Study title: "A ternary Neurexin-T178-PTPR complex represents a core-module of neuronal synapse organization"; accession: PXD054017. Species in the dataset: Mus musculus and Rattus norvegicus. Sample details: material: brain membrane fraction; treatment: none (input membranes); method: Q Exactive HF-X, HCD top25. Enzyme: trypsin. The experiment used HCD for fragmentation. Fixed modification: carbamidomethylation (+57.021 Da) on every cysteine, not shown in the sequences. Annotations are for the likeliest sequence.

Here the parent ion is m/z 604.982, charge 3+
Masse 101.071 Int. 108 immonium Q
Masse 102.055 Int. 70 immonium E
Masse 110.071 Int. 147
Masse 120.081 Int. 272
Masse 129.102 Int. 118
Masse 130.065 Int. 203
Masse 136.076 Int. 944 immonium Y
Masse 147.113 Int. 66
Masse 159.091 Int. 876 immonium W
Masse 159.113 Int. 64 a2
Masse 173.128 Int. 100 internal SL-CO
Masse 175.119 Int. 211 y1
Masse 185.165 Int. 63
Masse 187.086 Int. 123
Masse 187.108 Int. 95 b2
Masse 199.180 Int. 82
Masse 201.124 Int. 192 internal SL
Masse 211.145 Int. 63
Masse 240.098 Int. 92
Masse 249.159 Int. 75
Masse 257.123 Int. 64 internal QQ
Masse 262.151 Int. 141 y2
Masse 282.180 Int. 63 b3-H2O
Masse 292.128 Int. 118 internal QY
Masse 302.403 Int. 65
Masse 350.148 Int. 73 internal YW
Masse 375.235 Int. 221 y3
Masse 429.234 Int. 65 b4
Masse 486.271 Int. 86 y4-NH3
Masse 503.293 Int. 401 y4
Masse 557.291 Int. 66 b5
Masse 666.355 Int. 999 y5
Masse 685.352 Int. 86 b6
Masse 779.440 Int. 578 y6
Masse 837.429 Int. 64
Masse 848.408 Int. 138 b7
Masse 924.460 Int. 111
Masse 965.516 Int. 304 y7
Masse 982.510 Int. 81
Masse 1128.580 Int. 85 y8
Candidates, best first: {"VSLEQQYWLYQLSR": "99%"}
Chemical formula: C84H125N21O24; Calculated mass: 1811.9206 Da; Bond coverage: 11 of 13; Order not fixed by the main ion series: V1-S2, L3-E4